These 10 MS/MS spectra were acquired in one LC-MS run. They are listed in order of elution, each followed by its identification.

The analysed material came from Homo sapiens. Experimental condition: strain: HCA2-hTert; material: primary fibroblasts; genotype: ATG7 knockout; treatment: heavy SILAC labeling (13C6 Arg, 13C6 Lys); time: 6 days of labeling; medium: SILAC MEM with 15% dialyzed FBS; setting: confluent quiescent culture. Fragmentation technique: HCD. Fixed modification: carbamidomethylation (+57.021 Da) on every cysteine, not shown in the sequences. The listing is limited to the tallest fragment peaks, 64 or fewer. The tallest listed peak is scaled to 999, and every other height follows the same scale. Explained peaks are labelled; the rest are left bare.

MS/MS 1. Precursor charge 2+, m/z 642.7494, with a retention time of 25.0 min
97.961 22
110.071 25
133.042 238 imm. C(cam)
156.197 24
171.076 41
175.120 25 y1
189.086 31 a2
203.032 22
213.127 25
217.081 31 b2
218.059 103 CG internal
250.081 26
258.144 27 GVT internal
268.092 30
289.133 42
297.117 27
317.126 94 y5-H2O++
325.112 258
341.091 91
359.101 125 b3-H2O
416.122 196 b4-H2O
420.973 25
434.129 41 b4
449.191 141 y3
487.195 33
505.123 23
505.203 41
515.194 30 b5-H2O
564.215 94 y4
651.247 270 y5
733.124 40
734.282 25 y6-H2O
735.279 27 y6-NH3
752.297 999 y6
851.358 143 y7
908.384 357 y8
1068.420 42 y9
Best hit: ESCGVTSDNCR
How sure: almost certain, 99%
Monoisotopic mass: 1283.4870 Da

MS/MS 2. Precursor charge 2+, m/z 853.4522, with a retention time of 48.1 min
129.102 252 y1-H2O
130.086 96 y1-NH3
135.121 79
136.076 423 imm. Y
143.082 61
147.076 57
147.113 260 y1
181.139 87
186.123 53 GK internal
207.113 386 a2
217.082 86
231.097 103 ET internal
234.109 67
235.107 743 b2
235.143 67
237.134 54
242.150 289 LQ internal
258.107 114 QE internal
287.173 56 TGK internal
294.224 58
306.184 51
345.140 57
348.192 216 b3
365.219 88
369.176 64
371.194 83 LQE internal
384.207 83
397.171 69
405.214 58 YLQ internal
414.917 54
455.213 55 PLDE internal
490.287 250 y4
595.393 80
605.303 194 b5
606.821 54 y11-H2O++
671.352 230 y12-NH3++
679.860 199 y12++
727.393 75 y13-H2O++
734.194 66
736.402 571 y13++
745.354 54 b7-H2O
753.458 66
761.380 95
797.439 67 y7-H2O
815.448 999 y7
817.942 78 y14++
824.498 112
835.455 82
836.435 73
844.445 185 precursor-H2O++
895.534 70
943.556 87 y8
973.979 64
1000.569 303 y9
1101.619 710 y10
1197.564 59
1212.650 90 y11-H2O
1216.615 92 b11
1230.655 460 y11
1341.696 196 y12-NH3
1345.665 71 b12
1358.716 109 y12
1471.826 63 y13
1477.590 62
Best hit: AYLQETGKPLDETLK
How sure: almost certain, 99%
Monoisotopic mass: 1704.8934 Da

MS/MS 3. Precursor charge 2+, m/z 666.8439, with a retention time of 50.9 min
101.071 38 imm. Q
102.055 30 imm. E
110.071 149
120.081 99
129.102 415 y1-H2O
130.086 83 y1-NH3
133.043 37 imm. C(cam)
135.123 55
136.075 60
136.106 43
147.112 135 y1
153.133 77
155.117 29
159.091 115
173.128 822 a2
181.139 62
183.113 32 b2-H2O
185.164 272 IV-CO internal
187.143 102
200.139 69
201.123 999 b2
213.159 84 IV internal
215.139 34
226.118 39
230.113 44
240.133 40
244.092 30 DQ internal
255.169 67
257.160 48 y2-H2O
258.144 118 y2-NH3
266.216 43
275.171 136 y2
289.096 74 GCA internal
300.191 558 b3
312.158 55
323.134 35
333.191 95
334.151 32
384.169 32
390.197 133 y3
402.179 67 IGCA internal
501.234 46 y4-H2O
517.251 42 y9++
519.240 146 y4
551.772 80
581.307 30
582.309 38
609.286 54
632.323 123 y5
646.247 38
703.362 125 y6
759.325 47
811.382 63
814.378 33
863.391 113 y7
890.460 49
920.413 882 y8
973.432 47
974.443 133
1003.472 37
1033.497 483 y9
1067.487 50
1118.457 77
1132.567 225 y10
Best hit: SIVIGCALEDQK
How sure: almost certain, 99%
Monoisotopic mass: 1331.6755 Da

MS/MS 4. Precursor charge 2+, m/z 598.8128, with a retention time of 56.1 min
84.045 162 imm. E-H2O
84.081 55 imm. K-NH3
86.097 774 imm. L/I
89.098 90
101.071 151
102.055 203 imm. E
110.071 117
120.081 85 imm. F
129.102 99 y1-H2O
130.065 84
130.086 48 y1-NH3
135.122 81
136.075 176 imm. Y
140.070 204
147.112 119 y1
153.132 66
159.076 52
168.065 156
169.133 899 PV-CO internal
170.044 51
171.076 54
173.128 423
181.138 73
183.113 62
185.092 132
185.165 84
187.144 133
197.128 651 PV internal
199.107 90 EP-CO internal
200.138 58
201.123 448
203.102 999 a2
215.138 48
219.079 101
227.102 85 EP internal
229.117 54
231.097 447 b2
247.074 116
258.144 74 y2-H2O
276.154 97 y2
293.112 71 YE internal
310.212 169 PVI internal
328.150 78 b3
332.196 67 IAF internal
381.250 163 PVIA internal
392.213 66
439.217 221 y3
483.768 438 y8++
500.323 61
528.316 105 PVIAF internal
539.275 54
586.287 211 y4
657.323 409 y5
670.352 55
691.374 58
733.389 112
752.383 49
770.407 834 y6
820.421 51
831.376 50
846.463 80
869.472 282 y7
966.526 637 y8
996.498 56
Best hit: TEPVIAFYEK
How sure: almost certain, 99%
Monoisotopic mass: 1195.6125 Da

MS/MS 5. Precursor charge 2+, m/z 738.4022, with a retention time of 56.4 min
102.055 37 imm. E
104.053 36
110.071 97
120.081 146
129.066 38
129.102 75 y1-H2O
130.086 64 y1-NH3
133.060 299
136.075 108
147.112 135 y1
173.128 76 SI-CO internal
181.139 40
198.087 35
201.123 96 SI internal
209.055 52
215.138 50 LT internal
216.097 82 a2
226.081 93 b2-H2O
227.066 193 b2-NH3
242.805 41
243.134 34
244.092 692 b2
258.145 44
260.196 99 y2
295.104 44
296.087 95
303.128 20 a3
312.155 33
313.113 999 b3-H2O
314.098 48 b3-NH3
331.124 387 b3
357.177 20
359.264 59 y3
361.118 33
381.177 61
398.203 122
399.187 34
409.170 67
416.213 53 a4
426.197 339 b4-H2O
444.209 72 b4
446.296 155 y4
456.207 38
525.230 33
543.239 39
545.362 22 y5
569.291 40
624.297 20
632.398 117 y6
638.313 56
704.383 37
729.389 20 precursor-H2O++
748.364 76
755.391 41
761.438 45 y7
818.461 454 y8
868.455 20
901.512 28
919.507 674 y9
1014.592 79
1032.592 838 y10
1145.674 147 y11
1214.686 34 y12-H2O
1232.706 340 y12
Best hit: DQSILTGESVSVIK
How sure: almost certain, 99%
Monoisotopic mass: 1474.7879 Da

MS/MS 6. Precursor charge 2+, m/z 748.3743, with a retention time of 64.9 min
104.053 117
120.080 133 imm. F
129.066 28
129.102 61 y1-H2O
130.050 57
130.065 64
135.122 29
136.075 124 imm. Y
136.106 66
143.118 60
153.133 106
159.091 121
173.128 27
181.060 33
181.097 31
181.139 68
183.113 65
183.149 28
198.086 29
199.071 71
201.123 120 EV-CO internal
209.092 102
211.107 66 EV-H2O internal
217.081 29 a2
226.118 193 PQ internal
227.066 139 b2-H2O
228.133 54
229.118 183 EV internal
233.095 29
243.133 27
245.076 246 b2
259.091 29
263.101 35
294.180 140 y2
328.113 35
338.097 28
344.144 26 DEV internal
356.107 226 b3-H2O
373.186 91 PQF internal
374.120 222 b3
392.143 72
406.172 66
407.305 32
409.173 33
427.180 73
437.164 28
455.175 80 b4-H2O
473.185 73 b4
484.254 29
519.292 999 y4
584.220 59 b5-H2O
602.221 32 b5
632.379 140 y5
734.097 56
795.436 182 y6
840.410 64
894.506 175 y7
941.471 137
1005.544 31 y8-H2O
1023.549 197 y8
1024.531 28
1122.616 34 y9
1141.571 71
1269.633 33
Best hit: EDEVEVYIPQFK
How sure: highly likely, 90%
Monoisotopic mass: 1494.7242 Da

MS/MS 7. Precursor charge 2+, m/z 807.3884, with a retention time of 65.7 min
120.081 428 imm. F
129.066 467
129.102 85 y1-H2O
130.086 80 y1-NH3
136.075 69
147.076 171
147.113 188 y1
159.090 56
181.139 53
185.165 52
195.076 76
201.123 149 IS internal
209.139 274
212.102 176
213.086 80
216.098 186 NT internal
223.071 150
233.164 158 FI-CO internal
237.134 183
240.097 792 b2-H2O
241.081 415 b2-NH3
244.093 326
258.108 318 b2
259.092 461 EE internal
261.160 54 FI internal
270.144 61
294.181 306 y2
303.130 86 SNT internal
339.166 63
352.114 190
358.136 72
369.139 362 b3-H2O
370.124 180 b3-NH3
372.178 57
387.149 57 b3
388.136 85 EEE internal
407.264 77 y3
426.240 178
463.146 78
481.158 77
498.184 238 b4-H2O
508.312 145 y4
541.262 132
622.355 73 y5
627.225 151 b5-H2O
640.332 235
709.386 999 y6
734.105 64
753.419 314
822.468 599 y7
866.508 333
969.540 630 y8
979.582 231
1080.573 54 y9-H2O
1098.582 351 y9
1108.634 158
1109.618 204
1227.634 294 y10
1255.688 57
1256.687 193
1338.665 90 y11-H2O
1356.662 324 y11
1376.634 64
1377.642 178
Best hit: EQEEEFISNTLFK
How sure: almost certain, 99%
Monoisotopic mass: 1612.7621 Da

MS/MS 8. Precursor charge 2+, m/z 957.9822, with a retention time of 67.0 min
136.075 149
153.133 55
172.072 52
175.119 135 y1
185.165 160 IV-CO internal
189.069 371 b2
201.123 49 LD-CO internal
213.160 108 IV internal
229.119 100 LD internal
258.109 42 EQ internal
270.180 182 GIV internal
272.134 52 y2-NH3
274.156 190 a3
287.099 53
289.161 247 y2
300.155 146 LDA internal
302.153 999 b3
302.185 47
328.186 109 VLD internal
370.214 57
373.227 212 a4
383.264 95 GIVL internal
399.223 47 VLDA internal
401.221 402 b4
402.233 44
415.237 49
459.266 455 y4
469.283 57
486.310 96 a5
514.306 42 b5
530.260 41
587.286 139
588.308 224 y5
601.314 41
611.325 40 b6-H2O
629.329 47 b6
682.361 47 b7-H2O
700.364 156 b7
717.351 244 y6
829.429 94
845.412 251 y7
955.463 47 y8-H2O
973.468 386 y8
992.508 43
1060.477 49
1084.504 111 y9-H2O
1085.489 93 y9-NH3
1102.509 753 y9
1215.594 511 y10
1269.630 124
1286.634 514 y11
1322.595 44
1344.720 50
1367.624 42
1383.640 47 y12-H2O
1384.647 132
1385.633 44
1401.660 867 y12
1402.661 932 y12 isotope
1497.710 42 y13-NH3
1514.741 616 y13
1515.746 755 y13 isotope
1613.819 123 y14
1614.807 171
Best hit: MGIVLDALEQQEEGINR
How sure: almost certain, 99%
Monoisotopic mass: 1913.9517 Da

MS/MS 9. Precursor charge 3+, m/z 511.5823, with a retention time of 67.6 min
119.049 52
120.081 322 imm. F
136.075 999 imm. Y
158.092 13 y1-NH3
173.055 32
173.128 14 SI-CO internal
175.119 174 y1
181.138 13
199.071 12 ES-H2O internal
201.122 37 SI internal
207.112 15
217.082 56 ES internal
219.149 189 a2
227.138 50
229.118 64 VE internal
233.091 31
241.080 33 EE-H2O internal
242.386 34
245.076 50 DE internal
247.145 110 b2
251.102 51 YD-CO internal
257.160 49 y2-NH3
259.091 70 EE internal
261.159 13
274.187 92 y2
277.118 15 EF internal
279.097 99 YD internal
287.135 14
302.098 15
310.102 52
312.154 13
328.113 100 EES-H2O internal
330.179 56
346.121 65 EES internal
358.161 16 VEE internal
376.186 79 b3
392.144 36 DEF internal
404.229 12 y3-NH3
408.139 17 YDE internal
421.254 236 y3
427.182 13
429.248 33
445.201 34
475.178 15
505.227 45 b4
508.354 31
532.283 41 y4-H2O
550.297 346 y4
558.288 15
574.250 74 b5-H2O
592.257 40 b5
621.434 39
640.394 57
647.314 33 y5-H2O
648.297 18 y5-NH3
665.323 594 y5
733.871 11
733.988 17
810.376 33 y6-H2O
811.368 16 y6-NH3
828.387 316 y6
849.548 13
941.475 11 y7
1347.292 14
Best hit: FVEESIYDEFVR
How sure: almost certain, 99%
Monoisotopic mass: 1531.7195 Da

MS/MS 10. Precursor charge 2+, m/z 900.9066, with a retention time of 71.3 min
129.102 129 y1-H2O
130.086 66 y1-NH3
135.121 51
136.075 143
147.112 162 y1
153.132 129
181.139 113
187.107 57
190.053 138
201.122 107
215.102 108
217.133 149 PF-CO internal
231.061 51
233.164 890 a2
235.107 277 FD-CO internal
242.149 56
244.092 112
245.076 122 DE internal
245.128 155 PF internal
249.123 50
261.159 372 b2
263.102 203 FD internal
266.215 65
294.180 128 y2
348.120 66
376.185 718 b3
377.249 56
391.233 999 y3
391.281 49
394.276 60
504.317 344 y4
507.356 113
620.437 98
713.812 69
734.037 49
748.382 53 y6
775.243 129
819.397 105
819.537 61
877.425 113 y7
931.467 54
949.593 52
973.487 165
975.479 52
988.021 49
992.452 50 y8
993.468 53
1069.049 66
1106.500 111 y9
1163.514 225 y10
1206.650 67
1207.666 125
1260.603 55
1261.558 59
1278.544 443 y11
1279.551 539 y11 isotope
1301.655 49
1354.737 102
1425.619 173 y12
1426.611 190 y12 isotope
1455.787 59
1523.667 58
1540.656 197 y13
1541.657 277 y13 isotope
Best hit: LFDFN(deam)GNDEEDLPFK
How sure: highly likely, 90%
Monoisotopic mass: 1799.7890 Da